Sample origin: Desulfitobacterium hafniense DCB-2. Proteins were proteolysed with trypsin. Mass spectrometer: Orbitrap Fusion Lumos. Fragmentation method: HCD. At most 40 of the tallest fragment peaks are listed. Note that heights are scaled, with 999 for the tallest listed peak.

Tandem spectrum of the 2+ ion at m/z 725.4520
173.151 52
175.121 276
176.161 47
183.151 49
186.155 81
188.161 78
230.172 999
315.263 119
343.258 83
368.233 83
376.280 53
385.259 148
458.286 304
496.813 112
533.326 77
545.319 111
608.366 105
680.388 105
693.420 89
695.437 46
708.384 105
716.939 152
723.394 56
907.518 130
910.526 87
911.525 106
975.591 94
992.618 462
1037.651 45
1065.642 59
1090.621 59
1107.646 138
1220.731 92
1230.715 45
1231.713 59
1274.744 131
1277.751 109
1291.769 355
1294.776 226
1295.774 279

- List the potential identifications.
  (tmt)-LDSYK(tmt)PLR (near certain)

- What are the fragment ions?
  {"whole tag": 230.172, "y6": 992.618, "b2": 458.286, "y1": 175.121, "parent-NH3 2+": 716.939, "y3": 385.259, "y7": 1107.646, "a1": 315.263, "y6 2+": 496.813, "b3": 545.319, "b4": 708.384, "a4": 680.388, "SYK(tmt) internal": 608.366, "y6-NH3": 975.591, "b1": 343.258, "y3-NH3": 368.233, "b5 2+": 533.326, "b5": 1065.642, "y7-NH3": 1090.621, "DSYK(tmt) internal": 723.394, "a5": 1037.651}

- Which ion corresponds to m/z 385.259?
  The signal at m/z 385.259 corresponds to y3, namely the last 3 residues (PLR), charge 1+.

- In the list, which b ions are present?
  b1, b2, b3, b4 and b5.

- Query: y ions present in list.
  y1, y3, y6 and y7.